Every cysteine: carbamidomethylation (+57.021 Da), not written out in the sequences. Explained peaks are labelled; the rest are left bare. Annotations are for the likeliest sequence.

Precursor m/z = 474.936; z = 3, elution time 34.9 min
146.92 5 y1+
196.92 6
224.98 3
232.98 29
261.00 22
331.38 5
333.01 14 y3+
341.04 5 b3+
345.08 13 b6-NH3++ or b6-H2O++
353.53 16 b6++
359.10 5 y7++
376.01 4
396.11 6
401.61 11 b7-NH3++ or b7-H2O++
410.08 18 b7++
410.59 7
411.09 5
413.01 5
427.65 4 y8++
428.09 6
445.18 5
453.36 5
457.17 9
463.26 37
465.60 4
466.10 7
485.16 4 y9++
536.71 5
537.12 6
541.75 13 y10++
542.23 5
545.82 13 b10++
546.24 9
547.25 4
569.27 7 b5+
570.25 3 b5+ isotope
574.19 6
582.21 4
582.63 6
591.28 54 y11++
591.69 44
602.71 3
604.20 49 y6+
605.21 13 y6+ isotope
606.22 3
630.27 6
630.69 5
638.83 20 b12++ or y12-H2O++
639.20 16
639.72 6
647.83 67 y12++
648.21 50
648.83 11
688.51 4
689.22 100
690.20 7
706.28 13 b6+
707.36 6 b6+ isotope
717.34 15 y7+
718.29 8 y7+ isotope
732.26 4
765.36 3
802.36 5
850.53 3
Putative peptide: KIVIDHLGVDADK 99%
Mods: none
Backbone bonds with an ion: 9 of 12
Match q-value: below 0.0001
Precursor neutral mass: 1421.786 Da
Order taken from the database: G8-D10, A11-D12

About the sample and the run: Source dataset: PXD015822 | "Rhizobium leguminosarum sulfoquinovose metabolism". Sample origin: Rhizobium cf. leguminosarum. The sample: material: whole cell lysate; treatment: sulfoquinovose. Proteolysis was carried out with trypsin. Data were collected with CID fragmentation on LTQ Orbitrap Elite. Fragment m/z values are accurate only to about 0.5.